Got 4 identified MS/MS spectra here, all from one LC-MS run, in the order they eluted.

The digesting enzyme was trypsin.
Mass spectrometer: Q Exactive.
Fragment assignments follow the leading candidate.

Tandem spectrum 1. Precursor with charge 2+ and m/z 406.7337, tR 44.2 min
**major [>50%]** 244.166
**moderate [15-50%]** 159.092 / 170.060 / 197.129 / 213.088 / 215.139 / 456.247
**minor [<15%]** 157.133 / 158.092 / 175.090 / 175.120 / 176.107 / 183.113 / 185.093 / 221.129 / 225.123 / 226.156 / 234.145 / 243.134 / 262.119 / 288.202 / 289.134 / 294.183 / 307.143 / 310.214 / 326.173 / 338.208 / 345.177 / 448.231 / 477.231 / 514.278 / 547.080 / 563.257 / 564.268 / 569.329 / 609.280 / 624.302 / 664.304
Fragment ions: 244.166: y2, 456.247: y4, 569.329: y5, 243.134: b2, 226.156: y2-H2O, 225.123: b2-H2O, 338.208: b3-H2O, 215.139: a2, 185.093: int(PD-CO), 213.088: int(PD), 326.173: int(IPD)
Hits: {"EIIPDPK at M+1": 0.90}

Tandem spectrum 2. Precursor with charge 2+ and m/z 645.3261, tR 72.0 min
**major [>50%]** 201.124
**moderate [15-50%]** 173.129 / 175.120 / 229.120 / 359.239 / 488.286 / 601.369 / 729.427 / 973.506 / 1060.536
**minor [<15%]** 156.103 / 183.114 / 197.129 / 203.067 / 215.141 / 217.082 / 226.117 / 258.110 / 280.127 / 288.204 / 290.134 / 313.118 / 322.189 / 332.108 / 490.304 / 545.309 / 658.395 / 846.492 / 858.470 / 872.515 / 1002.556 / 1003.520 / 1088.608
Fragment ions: 175.120: y1, 288.204: y2, 359.239: y3, 488.286: y4, 601.369: y5, 729.427: y6, 858.470: y7, 973.506: y8, 1060.536: y9, 229.120: b2, 201.124: a2, 203.067: int(SD), 258.110: int(EQ), 332.108: int(SDE)
Hits: {"DLSDEQLEALR at M+1": 0.99}

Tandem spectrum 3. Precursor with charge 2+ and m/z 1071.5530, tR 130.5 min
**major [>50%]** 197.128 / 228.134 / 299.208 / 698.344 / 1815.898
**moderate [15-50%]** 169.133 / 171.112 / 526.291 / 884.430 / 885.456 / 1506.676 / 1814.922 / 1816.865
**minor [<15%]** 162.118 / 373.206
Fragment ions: 373.206: y3, 698.344: y6, 884.430: y7, 1814.922: y15, 171.112: b2, 228.134: b3, 169.133: int(VP-CO), 197.128: int(VP)
Hits: {"GIGVPVITDYEIWPNNPEK at M+1": 0.90}

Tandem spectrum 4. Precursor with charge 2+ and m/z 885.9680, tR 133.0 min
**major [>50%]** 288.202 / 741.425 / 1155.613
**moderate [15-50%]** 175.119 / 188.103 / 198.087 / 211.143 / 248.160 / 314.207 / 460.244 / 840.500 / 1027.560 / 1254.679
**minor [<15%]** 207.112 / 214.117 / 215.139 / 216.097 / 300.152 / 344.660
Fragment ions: 175.119: y1, 288.202: y2, 741.425: y7, 840.500: y8, 1155.613: y10, 1254.679: y11, 216.097: b2, 198.087: b2-H2O, 188.103: a2, 215.139: int(TI)
Hits: {"NTIDAVEWVGPALDLR at M+2": 0.90}